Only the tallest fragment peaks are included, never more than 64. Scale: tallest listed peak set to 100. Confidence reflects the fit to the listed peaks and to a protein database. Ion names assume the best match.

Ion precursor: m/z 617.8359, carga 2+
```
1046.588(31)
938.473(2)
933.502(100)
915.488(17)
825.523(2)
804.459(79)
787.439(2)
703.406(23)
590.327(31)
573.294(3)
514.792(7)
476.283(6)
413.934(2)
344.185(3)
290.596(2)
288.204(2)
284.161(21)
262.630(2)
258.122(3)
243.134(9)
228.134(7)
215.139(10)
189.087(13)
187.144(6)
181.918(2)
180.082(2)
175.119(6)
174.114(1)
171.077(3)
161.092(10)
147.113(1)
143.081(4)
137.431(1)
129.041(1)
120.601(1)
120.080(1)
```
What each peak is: 175.119 is y_1, 288.204 is y_2, 476.283 is y_4, 590.327 is y_5, 703.406 is y_6, 804.459 is y_7, 933.502 is y_8, 1046.588 is y_9, 189.087 is b_2, 573.294 is y_5-NH3, 787.439 is y_7-NH3, 915.488 is y_8-H2O, 514.792 is y_9-H2O++, 171.077 is b_2-H2O, 284.161 is b_3-H2O, 161.092 is a_2, 187.144 is int TI-CO, 215.139 is int TI, 228.134 is int LN, 243.134 is int IE, 344.185 is int TIE
Possible identities:
1. STIETLNSTIR | 0.99
Mods: none | Elemental formula: C51H91N15O20 | Monoisotopic mass: 1233.6565 Da | Mass error: +0.6 ppm | Intensity explained: 93% | Bond coverage: 8 of 10 | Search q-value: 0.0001 | Protein match: Centromere-associated protein E-like isoform X1 (LOC113507252, A0A7E5X0I2) | Residues: 737-747 | Taxon: Trichoplusia ni | Neutral mass: 1233.657 Da

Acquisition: Organisms in this study: Spodoptera frugiperda and Trichoplusia ni. Recorded for this sample: strain: High Five; material: cells; extract: tryptic peptides, high pH reversed-phase prefractionated; method: MaxQuant Andromeda peak list, HCD FTMS. Protease used: trypsin. Fragment m/z values are singly charged equivalents where a charge could be assigned, and as recorded otherwise.